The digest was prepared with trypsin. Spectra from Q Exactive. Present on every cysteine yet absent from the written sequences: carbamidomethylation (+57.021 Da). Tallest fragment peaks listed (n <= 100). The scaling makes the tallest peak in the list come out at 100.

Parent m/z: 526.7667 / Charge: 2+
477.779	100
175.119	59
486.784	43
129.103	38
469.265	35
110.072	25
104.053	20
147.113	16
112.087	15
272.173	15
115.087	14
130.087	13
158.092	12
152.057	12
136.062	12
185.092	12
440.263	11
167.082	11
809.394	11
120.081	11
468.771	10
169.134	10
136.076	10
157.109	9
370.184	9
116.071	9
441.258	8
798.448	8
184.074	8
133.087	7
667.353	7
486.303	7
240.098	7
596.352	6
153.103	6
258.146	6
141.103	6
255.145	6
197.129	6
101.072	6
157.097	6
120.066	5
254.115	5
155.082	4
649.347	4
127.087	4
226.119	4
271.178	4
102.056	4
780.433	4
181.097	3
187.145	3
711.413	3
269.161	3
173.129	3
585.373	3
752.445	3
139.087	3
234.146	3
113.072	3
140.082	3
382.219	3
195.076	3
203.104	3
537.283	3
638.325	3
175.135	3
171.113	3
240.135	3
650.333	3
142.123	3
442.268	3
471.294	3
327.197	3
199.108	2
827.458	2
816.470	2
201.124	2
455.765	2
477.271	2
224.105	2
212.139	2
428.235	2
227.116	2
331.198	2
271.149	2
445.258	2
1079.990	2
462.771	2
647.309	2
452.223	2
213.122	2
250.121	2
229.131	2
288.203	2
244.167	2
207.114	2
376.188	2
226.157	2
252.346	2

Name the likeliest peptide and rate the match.
RSGS[Phospho]VPTLR
How sure: fairly confident, 95%
Lower-ranked matches: -

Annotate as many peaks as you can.
y1 = 175.119; y2 = 288.203; y4 = 486.303; y5 = 585.373; y7 = 809.394; y1-H2O = 157.109; y1-NH3 = 158.092; y2-NH3 = 271.178; y7-H3PO4 = 711.413; y8-H3PO4 = 798.448; b2-NH3 = 227.116; b4-H3PO4 = 370.184; b7-H3PO4 = 667.353; b8-H3PO4 = 780.433; prec-H3PO4^2+ = 477.779; imm R-NH3 = 112.087

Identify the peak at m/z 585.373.
m/z 585.373 is assigned as y5, that is, the last 5 residues (VPTLR), charge 1+.

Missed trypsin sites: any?
Total missed: 1 (after R1).

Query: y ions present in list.
y1, y2, y4, y5 and y7.

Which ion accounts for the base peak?
It is prec-H3PO4^2+ at m/z 477.779: the whole peptide after loss of phosphoric acid.